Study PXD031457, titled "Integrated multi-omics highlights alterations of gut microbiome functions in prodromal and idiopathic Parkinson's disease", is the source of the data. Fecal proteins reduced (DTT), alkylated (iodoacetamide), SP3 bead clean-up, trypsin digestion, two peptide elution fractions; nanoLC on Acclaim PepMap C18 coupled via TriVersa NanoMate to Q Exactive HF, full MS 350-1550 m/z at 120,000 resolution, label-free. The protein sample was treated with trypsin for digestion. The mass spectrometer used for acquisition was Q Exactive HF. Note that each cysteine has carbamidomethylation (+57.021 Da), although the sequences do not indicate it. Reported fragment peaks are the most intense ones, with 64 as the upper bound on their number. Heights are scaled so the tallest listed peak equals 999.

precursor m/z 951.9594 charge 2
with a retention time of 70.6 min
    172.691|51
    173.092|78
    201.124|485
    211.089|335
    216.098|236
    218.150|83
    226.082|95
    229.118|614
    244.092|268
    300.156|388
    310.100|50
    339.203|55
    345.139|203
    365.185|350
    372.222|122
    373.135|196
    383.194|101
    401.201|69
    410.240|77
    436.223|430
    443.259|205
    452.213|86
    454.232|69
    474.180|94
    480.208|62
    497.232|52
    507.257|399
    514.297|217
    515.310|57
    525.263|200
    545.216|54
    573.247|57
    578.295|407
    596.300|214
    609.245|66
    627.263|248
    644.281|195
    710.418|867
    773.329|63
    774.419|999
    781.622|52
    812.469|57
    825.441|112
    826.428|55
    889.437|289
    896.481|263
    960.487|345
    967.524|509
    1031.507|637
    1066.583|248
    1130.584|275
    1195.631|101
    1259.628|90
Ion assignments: 218.15 -> y2+, 365.19 -> y3+, 436.22 -> y4+, 507.26 -> y5+, 578.30 -> y6+, 774.42 -> y8+, 889.44 -> y9+, 960.49 -> y10+, 1031.51 -> y11+, 1130.58 -> y12+, 1259.63 -> y13+, 229.12 -> b2+, 300.16 -> b3+, 401.20 -> b4+, 644.28 -> b6+, 773.33 -> b7+, 372.22 -> y4-CH4SO+, 443.26 -> y5-CH4SO+, 514.30 -> y6-CH4SO+, 710.42 -> y8-CH4SO+, 825.44 -> y9-CH4SO+, 896.48 -> y10-CH4SO+, 967.52 -> y11-CH4SO+, 1066.58 -> y12-CH4SO+, 1195.63 -> y13-CH4SO+, 383.19 -> b4-H2O+, 497.23 -> b5-H2O+, 627.26 -> b6-NH3+, 201.12 -> a2+, 173.09 -> internal AT, 216.10 -> internal TN, 226.08 -> internal NE-H2O, 244.09 -> internal NE, 339.20 -> internal PVAA, 345.14 -> internal TNE, 373.14 -> internal NEE, 410.24 -> internal PVAAA, 474.18 -> internal TNEE
Likeliest peptide: DLATNEEVAADPVAAAM[+15.9949]AK
Est. probability: 99%
Precursor mass error: +0.1 ppm | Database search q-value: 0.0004 | Observed mass: 1901.904 Da | Order not shown by the fragments: D1-L2, N5-E6, P12-V13, A18-K19